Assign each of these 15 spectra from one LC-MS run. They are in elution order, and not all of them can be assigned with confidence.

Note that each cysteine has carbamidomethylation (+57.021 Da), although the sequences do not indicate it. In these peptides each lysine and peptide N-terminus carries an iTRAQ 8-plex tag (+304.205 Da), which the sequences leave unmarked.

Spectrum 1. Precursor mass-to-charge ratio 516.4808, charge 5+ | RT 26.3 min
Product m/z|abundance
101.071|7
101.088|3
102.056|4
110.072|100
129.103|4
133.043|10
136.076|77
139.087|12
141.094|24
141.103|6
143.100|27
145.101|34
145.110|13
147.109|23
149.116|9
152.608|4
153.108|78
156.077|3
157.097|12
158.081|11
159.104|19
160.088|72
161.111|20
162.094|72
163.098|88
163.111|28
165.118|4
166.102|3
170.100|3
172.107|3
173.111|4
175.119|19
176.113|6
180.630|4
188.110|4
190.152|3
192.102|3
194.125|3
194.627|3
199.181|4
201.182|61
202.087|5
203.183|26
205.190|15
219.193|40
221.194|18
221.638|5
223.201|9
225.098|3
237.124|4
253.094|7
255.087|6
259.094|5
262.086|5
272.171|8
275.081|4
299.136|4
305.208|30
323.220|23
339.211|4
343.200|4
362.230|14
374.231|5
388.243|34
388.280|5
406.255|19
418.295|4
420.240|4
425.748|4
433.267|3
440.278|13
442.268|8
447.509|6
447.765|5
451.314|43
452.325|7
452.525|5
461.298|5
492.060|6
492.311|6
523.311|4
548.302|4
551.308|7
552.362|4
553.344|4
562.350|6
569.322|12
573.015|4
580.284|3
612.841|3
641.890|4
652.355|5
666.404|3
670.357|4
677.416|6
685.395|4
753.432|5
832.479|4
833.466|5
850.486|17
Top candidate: TYTCNVDHKPSNTK with an M+1 precursor [80%] / TYTCN(+0.98)VDHKPSNTK [15%]
Ion assignments under the best match: 110.072 imm(H); 133.043 imm(C(cam)); 136.076 imm(Y); 305.208 cleaved tag; 406.255 b1; 425.748 y5++; 451.314 y1; 551.308 b2-H2O; 552.362 y2; 569.322 b2; 641.890 y6++; 652.355 b3-H2O; 666.404 y3; 670.357 y12+++; 753.432 y4; 832.479 y5-H2O; 833.466 y5-NH3; 850.486 y5

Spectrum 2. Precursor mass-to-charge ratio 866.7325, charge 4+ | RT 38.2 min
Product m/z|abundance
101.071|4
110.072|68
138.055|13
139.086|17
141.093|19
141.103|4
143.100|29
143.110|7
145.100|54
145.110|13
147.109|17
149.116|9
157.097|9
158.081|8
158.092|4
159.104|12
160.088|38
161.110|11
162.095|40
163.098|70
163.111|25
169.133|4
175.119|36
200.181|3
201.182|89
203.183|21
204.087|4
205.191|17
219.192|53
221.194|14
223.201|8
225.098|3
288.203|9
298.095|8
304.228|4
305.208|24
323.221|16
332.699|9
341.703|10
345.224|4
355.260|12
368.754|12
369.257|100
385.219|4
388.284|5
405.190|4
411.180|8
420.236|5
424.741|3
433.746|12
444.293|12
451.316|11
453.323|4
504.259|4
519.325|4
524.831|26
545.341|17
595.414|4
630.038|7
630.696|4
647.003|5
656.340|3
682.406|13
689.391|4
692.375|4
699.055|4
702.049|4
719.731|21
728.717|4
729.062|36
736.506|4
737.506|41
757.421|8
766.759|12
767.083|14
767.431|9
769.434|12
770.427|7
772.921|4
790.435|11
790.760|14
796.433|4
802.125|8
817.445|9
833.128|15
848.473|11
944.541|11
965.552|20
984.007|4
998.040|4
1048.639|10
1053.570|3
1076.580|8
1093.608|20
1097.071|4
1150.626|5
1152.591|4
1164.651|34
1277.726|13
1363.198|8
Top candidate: KPVDEYKDCHLAQVPSHTVVAR with an M+2 precursor [99%]
Matched intensity: 39% | Protein's organism: Homo sapiens
Ion assignments: 101.071 imm(Q); 110.072 imm(H); 158.092 y1-NH3; 175.119 y1; 332.699 y6-H2O++; 341.703 y6++; 345.224 y3; 369.257 b1++; 385.219 y7++; 411.180 internal-CHL; 424.741 y8-H2O++; 433.746 y8++; 444.293 y4; 524.831 b4++; 545.341 y5; 630.038 b8+++; 682.406 y6; 729.062 b10+++; 737.506 b1; 766.759 b11+++; 769.434 y7; 790.435 b12+++; 833.128 b13+++; 848.473 y8-H2O; 944.541 b8++; 965.552 y9; 1076.580 y10-NH3; 1093.608 y10; 1164.651 y11; 1277.726 y12; 1363.198 y21++

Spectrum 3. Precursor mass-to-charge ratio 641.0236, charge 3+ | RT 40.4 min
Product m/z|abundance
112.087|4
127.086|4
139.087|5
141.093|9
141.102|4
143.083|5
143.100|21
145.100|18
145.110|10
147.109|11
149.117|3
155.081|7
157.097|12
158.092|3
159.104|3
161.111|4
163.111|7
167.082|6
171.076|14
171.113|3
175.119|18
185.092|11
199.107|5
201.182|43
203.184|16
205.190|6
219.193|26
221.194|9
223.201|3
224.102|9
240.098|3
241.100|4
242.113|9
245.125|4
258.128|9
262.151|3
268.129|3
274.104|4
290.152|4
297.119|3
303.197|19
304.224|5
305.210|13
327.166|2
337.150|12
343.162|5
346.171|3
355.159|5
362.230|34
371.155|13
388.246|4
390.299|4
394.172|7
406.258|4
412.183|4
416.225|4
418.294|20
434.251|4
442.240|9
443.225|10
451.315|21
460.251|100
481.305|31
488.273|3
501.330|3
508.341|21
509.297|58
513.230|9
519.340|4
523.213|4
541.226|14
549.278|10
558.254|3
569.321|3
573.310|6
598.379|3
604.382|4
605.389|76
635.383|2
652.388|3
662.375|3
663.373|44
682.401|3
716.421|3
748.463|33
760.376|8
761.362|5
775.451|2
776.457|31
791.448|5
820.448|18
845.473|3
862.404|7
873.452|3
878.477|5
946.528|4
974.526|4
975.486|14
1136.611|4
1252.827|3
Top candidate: GFPGLP(+15.99)GPSGEPGK [75%]
Ion assignments: 224.102 internal-GPS-H2O; 242.113 internal-GPS; 268.129 internal-P(+15.99)GP; 274.104 internal-SGE; 303.197 y3++; 305.210 cleaved tag; 355.159 internal-P(+15.99)GPS; 362.230 b1; 371.155 internal-PSGE; 412.183 internal-P(+15.99)GPSG; 451.315 y1; 481.305 a2; 488.273 y7++; 508.341 y2; 509.297 b2; 541.226 internal-P(+15.99)GPSGE; 573.310 y9++; 605.389 y3; 663.373 b4; 716.421 y4-H2O; 748.463 a5; 776.457 b5; 791.448 y5; 878.477 y6; 946.528 b7

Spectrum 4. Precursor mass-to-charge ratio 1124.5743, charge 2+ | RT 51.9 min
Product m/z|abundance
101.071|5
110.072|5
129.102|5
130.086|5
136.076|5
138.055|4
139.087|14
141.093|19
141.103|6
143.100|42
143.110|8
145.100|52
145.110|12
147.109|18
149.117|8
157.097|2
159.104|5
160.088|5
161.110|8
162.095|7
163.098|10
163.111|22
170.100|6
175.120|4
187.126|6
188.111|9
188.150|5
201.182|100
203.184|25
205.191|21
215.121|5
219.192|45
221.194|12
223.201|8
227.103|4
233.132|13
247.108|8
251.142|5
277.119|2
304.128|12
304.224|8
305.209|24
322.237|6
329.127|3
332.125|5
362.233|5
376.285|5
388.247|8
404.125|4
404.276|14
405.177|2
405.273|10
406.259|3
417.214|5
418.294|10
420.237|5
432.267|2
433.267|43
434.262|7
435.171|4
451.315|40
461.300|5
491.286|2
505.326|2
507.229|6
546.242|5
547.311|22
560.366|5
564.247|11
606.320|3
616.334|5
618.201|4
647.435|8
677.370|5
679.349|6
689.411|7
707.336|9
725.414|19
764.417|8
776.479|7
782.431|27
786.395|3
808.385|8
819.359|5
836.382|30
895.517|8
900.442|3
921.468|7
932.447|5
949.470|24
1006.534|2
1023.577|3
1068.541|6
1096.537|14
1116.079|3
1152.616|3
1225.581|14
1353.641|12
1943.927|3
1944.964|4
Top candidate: QNCELFEQLGE(-18.01)YK [85%]
Error: -5.1 ppm | Matched intensity: 32% | Protein's organism: Homo sapiens
Ion assignments: 101.071 imm(Q); 136.076 imm(Y); 332.125 internal-GE(-18.01)Y; 404.125 internal-NCE; 405.177 internal-FEQ; 405.273 a1; 433.267 b1; 451.315 y1; 547.311 b2; 679.349 a3; 707.336 b3; 725.414 y3; 764.417 y4-H2O; 782.431 y4; 808.385 a4; 819.359 b4-NH3; 836.382 b4; 895.517 y5; 921.468 a5; 932.447 b5-NH3; 949.470 b5; 1006.534 y6-NH3; 1023.577 y6; 1068.541 a6; 1096.537 b6; 1116.079 precursor-NH3++; 1152.616 y7; 1225.581 b7; 1353.641 b8

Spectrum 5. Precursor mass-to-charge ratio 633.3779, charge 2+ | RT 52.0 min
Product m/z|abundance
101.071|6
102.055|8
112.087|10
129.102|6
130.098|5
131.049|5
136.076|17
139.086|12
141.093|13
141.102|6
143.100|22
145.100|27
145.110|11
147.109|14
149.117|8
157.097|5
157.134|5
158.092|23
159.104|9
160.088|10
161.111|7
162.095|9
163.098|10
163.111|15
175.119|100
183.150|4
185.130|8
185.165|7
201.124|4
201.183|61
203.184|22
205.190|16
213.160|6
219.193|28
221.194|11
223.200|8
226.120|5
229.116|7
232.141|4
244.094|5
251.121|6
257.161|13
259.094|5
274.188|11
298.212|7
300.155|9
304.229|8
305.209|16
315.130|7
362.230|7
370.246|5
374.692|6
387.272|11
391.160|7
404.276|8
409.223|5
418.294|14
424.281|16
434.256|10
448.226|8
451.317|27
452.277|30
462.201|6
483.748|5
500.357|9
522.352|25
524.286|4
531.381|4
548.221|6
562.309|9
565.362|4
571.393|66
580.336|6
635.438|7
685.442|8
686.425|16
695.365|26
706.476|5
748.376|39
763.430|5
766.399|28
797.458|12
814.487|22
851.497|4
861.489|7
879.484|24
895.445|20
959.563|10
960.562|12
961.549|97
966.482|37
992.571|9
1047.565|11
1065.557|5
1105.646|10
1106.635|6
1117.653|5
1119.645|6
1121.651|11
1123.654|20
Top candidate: FQN(+0.98)ALLVR [50%] / FQN(+0.98)ALIVR [50%]
Ion assignments under the best match: 101.071 imm(Q); 112.087 imm(R-NH3); 158.092 y1-NH3; 175.119 y1; 257.161 y2-NH3; 274.188 y2; 298.212 internal-ALL; 300.155 internal-N(+0.98)AL; 315.130 internal-QN(+0.98)A; 370.246 y3-NH3; 387.272 y3; 424.281 a1; 452.277 b1; 500.357 y4; 571.393 y5; 580.336 b2; 686.425 y6; 695.365 b3; 766.399 b4; 797.458 y7-NH3; 814.487 y7; 851.497 a5; 861.489 b5-H2O; 879.484 b5; 992.571 b6

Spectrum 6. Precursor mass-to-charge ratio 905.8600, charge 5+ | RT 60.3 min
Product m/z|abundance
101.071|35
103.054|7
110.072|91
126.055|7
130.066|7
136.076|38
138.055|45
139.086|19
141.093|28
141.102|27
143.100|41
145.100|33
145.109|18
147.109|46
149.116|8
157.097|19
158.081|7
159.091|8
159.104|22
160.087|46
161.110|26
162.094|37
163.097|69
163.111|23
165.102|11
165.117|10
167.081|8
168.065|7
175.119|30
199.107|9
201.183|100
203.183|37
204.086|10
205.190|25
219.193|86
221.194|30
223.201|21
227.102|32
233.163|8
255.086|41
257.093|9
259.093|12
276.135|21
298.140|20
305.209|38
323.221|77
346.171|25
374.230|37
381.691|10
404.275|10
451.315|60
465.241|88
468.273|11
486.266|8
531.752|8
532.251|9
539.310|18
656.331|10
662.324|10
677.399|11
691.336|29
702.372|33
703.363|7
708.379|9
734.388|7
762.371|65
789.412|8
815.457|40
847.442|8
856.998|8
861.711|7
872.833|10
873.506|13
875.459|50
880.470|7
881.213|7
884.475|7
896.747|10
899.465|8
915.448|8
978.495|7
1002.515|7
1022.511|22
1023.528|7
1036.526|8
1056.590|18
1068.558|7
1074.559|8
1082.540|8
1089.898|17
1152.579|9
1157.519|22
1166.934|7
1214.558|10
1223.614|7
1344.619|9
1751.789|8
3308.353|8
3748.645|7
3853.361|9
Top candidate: CPEAIFQPSFLGIESSGIHETTFNSIM(+15.99)KCDVDIR with an M+2 precursor [30%] / CPEAIFQP(+15.99)SFLGIESSGIHETTFNSIMKCDVDIR with an M+2 precursor [25%]
Ion assignments under the best match: 101.071 imm(Q); 110.072 imm(H); 175.119 y1; 305.209 cleaved tag; 465.241 b1; 691.336 b3; 762.371 b4; 875.459 b5; 1022.511 b6

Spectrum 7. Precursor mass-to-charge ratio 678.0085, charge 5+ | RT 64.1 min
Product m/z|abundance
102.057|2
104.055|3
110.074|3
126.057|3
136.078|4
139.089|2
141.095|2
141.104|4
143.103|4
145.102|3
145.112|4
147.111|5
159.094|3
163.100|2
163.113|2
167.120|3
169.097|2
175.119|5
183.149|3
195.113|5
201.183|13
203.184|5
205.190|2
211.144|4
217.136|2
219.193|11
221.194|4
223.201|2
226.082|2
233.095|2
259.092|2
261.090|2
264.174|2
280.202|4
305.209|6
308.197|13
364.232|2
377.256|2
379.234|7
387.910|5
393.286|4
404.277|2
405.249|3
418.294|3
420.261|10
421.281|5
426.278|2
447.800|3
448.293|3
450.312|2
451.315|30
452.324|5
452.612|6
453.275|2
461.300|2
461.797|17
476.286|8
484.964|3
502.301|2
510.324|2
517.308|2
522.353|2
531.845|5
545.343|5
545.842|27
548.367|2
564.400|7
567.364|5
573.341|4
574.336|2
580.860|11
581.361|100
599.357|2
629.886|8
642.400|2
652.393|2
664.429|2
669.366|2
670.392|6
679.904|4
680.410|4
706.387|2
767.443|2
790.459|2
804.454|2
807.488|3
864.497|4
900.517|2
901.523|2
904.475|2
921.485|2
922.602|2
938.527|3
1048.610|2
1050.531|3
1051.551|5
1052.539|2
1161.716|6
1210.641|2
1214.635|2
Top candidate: KGGAPAAPPPPPPPLAPPLIMENLK with an M+3 precursor [90%]
Matched intensity: 54% | Protein's organism: Homo sapiens
Ion assignments: 169.097 internal-AP; 183.149 internal-PL-CO; 195.113 internal-PP; 211.144 internal-PL; 233.095 internal-ME-CO; 261.090 internal-ME; 305.209 cleaved tag; 308.197 internal-PPL; 379.234 internal-PPLA; 405.249 internal-PPPL; 421.281 internal-PPLI; 426.278 b3++; 451.315 y1; 461.797 b4++; 476.286 internal-PPPLA; 502.301 internal-PPPPL; 510.324 b5++; 545.842 b6++; 564.400 y2; 574.336 y7-NH3++; 581.361 b7++; 629.886 b8++; 679.904 y9++; 680.410 y9++ iso1; 790.459 y4-NH3; 807.488 y4; 938.527 y5; 1161.716 b7

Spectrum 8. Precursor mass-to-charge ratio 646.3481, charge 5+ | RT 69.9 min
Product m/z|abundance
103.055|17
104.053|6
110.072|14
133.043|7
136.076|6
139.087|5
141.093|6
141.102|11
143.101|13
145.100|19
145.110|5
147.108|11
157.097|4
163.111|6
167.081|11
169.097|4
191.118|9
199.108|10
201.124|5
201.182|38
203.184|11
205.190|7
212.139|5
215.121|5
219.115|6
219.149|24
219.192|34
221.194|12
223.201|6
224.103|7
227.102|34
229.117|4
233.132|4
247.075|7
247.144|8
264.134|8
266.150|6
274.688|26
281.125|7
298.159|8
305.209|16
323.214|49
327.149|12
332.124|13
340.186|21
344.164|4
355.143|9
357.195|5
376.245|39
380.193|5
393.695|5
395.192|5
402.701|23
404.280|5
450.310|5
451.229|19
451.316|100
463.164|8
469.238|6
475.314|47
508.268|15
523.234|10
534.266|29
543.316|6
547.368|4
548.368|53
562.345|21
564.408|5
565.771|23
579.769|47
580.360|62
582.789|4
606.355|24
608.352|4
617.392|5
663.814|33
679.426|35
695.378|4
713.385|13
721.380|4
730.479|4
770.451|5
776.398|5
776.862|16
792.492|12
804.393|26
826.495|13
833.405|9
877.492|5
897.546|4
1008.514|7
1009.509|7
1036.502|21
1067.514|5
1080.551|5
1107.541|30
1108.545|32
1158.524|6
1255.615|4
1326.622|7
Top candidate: THTCPPCPAPELLGGPSVFLFPPK [90%]
Error: -2.8 ppm | Matched intensity: 36%
Ion assignments: 110.072 imm(H); 133.043 imm(C(cam)); 266.150 internal-PAP; 274.688 y2++; 305.209 cleaved tag; 323.214 y3++; 340.186 internal-PEL; 355.143 internal-CPP; 393.695 b4-H2O++; 395.192 internal-PAPE; 402.701 b4++; 451.229 b5++; 451.316 y1; 523.234 internal-PPCPA; 543.316 b2; 548.368 y2; 579.769 b7++; 663.814 b9++; 776.398 a4; 776.862 b11++; 792.492 y4; 804.393 b4; 833.405 b12++; 1158.524 b7; 1326.622 b9

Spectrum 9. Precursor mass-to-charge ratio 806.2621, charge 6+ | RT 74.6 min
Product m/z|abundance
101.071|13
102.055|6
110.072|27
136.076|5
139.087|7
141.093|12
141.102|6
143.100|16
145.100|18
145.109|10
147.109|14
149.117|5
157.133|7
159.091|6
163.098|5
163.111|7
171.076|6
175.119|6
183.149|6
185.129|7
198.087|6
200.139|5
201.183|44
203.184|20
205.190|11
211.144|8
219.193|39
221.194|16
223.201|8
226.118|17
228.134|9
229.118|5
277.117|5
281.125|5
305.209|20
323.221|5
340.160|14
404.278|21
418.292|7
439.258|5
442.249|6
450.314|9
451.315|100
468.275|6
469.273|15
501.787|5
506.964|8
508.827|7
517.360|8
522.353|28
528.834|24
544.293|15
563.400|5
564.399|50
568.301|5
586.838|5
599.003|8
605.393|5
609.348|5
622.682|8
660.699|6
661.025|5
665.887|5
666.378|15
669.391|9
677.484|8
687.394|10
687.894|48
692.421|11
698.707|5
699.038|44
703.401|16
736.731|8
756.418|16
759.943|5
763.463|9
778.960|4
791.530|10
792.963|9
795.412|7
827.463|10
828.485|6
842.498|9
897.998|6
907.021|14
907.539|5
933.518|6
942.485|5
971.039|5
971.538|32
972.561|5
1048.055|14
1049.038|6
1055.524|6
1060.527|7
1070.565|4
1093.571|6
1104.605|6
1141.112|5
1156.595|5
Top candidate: YGVKPHDIFEANDLFENTNHTQVQSTLLALASM(+15.99)AK with an M+1 precursor [60%] / YGVKPHDIFEANDLFENTN(+0.98)HTQVQSTLLALASM(+15.99)AK [10%] / YGVKPHDIFEANDLFEN(+0.98)TNHTQVQSTLLALASM(+15.99)AK [10%]
Protein's organism: Homo sapiens
Ion assignments under the best match: 101.071 imm(Q); 102.055 imm(E); 110.072 imm(H); 136.076 imm(Y); 305.209 cleaved tag; 451.315 y1; 468.275 b1; 469.273 b7+++; 506.964 b8+++; 522.353 y2; 528.834 b4++; 599.003 b10+++; 605.393 y3-CH4SO; 622.682 b11+++; 660.699 b12+++; 669.391 y3; 692.421 y4-CH4SO; 699.038 b13+++; 703.401 b7++; 736.731 b14+++; 756.418 y4; 759.943 b8++; 763.463 y5-CH4SO; 827.463 y5; 897.998 b10++; 933.518 b11++; 1048.055 b13++; 1060.527 b22+++; 1093.571 b23+++; 1104.605 b14++

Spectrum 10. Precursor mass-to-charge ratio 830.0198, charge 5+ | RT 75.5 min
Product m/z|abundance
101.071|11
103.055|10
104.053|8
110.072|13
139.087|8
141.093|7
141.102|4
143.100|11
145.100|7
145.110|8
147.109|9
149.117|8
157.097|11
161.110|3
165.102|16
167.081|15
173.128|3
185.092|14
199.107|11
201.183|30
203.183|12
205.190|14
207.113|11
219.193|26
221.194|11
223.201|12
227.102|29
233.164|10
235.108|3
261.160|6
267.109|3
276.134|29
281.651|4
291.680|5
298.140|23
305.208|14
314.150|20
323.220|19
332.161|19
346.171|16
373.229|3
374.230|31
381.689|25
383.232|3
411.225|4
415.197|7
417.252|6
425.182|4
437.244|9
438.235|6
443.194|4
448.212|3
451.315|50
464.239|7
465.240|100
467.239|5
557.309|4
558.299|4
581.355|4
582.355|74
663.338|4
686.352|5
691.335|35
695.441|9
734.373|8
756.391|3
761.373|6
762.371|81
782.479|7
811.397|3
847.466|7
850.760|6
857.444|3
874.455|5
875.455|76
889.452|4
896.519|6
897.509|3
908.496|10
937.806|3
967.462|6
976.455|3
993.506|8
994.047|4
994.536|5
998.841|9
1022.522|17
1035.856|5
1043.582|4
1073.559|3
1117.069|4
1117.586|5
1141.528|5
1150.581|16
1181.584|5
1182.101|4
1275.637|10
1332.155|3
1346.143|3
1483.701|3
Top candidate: FRCPEALFQPSFLGMESCGIHETTFNSIMK with an M+3 precursor [55%]
Ion assignments: 101.071 imm(Q); 104.053 imm(M); 110.072 imm(H); 291.680 y2++; 383.232 y4-NH3++; 451.315 y1; 582.355 y2; 695.441 y3; 756.391 y10++; 782.479 y4; 896.519 y5; 1043.582 y6

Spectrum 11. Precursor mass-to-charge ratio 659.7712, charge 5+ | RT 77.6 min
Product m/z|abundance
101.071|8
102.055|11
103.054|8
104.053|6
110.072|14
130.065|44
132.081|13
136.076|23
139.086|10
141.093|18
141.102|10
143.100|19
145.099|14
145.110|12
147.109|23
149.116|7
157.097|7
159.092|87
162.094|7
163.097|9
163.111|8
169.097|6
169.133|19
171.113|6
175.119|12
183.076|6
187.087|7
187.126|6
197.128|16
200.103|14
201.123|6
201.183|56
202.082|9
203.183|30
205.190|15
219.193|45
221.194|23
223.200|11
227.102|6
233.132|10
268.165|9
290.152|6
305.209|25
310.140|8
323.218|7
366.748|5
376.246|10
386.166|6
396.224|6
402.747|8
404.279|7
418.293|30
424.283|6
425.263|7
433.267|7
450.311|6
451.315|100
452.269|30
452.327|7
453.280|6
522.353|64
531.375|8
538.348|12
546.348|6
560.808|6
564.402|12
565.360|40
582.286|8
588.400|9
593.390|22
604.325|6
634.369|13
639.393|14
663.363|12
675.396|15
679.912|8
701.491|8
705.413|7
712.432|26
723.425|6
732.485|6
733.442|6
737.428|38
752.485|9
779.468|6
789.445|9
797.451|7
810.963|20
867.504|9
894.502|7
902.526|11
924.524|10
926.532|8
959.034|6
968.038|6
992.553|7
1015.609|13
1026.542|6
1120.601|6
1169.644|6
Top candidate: FLFVDKN(+0.98)FINSPVAQADWAAK [98%]
Error: -0.6 ppm | Matched intensity: 37% | Protein's organism: Homo sapiens
Ion assignments: 101.071 imm(Q); 159.092 imm(W); 268.165 internal-PVA; 305.209 cleaved tag; 386.166 internal-AQAD; 396.224 internal-PVAQ; 424.283 a1; 451.315 y1; 522.353 y2; 565.360 b2; 582.286 internal-PVAQAD; 593.390 y3; 663.363 internal-DKN(+0.98); 679.912 b6++; 712.432 b3; 737.428 b7++; 779.468 y4; 810.963 b8++; 867.504 b9++; 894.502 y5; 924.524 b10++; 926.532 b5; 959.034 b11-H2O++; 968.038 b11++

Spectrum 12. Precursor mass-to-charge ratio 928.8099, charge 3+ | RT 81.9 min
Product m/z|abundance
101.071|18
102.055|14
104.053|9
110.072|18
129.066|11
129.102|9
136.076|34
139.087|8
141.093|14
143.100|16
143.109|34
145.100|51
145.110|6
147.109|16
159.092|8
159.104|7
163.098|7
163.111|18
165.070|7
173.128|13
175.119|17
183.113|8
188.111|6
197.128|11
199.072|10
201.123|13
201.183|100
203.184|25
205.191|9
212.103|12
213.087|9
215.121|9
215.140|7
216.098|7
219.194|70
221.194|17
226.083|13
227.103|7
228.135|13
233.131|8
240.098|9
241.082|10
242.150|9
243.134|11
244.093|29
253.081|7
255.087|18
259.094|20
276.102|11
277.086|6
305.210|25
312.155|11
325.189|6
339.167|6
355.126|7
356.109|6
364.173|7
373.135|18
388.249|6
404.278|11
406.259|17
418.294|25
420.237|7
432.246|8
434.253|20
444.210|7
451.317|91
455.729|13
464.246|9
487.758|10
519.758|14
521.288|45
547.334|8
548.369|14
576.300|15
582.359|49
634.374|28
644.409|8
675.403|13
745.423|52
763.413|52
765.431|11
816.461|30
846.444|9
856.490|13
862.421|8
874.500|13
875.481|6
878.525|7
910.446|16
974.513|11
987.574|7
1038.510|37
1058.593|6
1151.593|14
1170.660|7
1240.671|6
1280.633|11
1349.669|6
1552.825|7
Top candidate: TDLEM(+15.99)QIESLNEELAYMK with an M+3 precursor [98%]
Matched intensity: 36%
Ion assignments: 101.071 imm(Q); 102.055 imm(E); 104.053 imm(M); 136.076 imm(Y); 305.210 cleaved tag; 355.126 internal-NEE-H2O; 373.135 internal-NEE; 406.259 b1; 444.210 internal-ESLN; 451.317 y1; 521.288 b2; 582.359 y2; 634.374 b3; 745.423 y3; 763.413 b4; 816.461 y4; 910.446 b5; 974.513 b6-CH4SO; 1038.510 b6; 1058.593 y6; 1151.593 b7; 1280.633 b8; 1349.669 b9-H2O

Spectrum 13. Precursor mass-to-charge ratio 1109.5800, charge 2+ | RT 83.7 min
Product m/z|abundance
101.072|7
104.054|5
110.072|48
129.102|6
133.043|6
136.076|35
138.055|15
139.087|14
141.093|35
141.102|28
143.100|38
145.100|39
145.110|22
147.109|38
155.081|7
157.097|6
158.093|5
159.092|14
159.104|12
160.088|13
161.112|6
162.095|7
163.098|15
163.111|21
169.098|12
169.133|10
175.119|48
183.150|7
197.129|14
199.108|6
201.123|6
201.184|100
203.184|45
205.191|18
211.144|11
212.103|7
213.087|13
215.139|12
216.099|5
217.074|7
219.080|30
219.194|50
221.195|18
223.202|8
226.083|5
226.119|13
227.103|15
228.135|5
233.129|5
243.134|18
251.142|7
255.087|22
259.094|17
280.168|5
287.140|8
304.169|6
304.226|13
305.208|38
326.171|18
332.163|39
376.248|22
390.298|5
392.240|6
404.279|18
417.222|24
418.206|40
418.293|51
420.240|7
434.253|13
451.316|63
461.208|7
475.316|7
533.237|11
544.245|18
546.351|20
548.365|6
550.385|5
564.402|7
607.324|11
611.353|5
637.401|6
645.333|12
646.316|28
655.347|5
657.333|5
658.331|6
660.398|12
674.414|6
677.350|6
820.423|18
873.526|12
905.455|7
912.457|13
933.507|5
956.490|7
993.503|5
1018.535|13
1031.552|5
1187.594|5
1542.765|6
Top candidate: LQQELDDLVVDLDNQ(+0.98)R [55%]
Ion assignments: 101.072 imm(Q); 158.093 y1-NH3; 175.119 y1; 287.140 y2-NH3; 390.298 a1; 418.206 y3; 418.293 b1; 533.237 y4; 546.351 b2; 646.316 y5; 674.414 b3; 1031.552 b6; 1187.594 y10

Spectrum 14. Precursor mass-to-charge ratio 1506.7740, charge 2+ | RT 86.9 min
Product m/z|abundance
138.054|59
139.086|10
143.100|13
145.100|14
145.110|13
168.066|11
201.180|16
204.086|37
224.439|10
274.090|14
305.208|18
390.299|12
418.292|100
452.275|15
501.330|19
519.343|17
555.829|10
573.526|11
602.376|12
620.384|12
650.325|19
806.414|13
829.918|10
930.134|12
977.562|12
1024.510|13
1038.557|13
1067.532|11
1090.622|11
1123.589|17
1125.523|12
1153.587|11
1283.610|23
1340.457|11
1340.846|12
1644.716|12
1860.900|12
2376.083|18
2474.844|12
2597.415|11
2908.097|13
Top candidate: LTTPTYGDLNHLVSATMSGVTTCLR [90%]
Error: -0.9 ppm | Matched intensity: 47%
Ion assignments: 305.208 cleaved tag; 390.299 a1; 418.292 b1; 501.330 b2-H2O; 519.343 b2; 602.376 b3-H2O; 620.384 b3; 650.325 y5; 806.414 y7; 1024.510 y9; 1038.557 b7; 1123.589 b19-H2O++; 1125.523 y10; 1153.587 b8; 1283.610 y12; 2376.083 y22-NH3

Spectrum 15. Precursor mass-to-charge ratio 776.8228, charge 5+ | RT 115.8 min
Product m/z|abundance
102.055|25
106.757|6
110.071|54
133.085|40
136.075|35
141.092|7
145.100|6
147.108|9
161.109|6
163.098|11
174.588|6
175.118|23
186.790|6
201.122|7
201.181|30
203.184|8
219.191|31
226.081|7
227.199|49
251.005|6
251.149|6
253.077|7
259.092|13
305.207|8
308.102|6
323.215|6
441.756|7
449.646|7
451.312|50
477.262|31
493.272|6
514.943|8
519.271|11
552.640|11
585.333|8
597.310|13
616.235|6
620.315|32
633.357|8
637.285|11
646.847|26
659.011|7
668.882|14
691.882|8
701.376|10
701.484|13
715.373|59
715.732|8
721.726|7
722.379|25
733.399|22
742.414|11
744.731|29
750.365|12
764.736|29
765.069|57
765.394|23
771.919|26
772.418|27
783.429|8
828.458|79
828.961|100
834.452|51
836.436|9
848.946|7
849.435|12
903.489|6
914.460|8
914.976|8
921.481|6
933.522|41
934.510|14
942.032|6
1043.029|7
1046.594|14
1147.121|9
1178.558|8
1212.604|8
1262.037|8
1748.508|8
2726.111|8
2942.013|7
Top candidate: SGNTFRPEVHLLPPPSEELALNELVTLTCLAR with an M+2 precursor [85%]
Matched intensity: 51%
Ion assignments: 102.055 imm(E); 110.071 imm(H); 175.118 y1; 477.262 b10+++; 514.943 b11+++; 519.271 y4; 552.640 b12+++; 597.310 b8++; 620.315 y5; 646.847 b9++; 715.373 b10++; 721.726 b17+++; 733.399 y6; 764.736 b18+++; 765.069 b18+++ iso1; 771.919 b11++; 772.418 b11++ iso1; 828.458 b12++; 828.961 b12++ iso1; 834.452 y7; 933.522 y8; 1046.594 y9

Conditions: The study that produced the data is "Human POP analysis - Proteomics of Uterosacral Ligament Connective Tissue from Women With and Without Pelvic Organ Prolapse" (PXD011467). Sample: Homo sapiens. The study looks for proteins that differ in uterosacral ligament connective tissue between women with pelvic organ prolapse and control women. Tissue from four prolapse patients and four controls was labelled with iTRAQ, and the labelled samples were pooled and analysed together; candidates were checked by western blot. The sample: material: uterosacral ligament connective tissue. The peptides result from digestion with trypsin. The data come from Q Exactive.